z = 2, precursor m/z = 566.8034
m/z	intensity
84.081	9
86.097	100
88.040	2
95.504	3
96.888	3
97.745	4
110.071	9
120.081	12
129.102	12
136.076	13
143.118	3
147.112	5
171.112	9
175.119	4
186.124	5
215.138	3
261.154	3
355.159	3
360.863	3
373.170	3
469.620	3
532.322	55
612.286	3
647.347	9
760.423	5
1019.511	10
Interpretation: LGSDIDPFLR
Conf.: secure
Modifications: none; Molecular formula: C51H81N13O16; Precursor error: -0.2 ppm; Intensity explained: 72%; Backbone bonds with an ion: 6 of 9; From protein: Hypothetical lipoprotein (Fjoh_3339, A5FEM0); Protein's organism: Flavobacterium johnsoniae; Stretches of unproven order: S3-D4, P7-L9
Identified fragments: 86.10 -> imm. L/I, 88.04 -> imm. D, 120.08 -> imm. F, 143.12 -> a2, 171.11 -> b2, 175.12 -> y1, 355.16 -> b4-H2O, 373.17 -> b4, 532.32 -> y4, 647.35 -> y5, 1019.51 -> y9

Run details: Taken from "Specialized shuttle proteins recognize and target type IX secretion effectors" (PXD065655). The material is from Flavobacterium johnsoniae. Conditions of this sample: strain: CJ1827 (streptomycin-resistant derivative of ATCC 17061); material: cell lysate; medium: Casitone Yeast Extract (CYE); extract: anti-GFP co-immunoprecipitation after DSSO cross-linking. Enzyme used for proteolysis: trypsin. Note that the instrument was Q Exactive Plus. Note that fragments of known charge are reported as if singly charged.